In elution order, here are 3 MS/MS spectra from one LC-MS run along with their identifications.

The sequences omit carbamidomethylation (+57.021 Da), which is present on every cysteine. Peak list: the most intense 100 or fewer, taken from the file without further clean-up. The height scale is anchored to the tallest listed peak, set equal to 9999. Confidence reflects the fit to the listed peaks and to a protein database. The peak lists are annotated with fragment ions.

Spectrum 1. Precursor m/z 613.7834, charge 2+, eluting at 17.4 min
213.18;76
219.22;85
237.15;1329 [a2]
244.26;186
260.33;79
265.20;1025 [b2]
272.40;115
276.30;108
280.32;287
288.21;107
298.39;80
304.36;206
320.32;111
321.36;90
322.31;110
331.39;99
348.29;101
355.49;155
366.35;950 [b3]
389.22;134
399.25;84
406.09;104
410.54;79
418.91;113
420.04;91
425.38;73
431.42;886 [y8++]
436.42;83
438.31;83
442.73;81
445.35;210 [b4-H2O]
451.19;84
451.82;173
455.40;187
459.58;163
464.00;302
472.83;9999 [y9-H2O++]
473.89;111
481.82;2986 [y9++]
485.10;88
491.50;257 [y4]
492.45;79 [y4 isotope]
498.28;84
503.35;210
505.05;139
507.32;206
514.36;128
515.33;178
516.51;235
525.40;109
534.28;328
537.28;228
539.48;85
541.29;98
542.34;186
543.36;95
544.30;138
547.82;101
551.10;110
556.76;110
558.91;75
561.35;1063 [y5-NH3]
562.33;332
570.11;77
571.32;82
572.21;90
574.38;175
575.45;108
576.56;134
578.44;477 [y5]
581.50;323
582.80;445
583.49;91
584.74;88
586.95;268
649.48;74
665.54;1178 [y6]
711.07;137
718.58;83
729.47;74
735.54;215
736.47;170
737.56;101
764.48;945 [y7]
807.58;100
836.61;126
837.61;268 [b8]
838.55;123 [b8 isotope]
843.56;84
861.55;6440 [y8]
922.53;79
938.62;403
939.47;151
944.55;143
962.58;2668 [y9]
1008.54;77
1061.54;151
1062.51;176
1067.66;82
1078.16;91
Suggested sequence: TYTPVSSTNEK (prob. 99%)
Elemental formula: C52H83N13O21 | Bond coverage: 7 of 10 | Specificity: one end was not made by the enzyme

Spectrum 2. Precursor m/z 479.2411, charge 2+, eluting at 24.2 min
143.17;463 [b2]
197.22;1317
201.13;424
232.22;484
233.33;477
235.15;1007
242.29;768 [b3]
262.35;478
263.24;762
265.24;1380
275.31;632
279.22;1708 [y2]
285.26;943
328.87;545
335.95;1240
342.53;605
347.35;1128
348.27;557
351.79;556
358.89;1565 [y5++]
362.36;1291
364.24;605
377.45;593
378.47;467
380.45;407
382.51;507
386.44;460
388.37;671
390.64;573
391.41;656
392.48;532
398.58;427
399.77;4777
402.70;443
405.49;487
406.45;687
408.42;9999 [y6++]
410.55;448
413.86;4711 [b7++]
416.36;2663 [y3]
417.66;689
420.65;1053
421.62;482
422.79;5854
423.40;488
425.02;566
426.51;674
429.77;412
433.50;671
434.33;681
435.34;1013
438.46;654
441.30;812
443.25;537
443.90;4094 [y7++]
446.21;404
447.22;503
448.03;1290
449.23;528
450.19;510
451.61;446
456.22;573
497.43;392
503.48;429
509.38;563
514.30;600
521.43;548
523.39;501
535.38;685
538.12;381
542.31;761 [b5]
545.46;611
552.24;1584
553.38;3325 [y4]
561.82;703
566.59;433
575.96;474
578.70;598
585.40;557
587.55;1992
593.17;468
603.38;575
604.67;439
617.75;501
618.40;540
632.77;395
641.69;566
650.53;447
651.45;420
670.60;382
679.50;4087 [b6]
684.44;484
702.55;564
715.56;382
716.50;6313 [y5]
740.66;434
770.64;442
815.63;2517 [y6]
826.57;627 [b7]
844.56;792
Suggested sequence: AAVYHHFI (prob. 99%)
Elemental formula: C47H64N12O10 | Bond coverage: 7 of 7 | Specificity: one end was not made by the enzyme

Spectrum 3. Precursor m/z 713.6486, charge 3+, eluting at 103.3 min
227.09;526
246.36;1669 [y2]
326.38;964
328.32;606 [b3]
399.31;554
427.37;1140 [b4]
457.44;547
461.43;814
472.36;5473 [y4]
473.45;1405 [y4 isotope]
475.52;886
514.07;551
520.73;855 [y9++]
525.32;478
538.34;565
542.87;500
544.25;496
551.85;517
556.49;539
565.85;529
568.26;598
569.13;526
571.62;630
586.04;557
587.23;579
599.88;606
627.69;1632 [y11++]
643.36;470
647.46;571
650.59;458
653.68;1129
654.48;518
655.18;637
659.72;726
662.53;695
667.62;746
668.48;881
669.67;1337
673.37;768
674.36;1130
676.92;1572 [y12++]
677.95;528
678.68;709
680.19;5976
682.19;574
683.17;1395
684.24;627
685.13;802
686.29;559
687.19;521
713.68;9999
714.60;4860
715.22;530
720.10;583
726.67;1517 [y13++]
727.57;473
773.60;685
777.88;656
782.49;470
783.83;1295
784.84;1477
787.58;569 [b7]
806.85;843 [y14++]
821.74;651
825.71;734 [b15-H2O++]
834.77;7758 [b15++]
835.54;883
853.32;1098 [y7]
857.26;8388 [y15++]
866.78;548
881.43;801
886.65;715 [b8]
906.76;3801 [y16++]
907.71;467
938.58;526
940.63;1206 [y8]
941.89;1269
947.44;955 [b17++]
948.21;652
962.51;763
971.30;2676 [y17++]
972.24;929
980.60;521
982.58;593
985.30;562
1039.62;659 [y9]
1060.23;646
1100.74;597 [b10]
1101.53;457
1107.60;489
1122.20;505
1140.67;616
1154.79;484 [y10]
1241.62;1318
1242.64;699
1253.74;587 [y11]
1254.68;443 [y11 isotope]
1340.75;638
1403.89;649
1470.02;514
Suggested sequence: TPEVTCVVVDVSHEDPEVQ (prob. 99%)
Elemental formula: C90H143N23O35S | Bond coverage: 13 of 18 | Specificity: one end was not made by the enzyme

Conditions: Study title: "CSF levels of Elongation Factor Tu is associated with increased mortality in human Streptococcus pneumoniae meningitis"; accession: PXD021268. Source organism: Homo sapiens. Enzymatic digestion was performed using trypsin. Fragmentation was carried out by CID, with LTQ Orbitrap as the instrument. The fragment scans are low resolution (about ±0.5 m/z).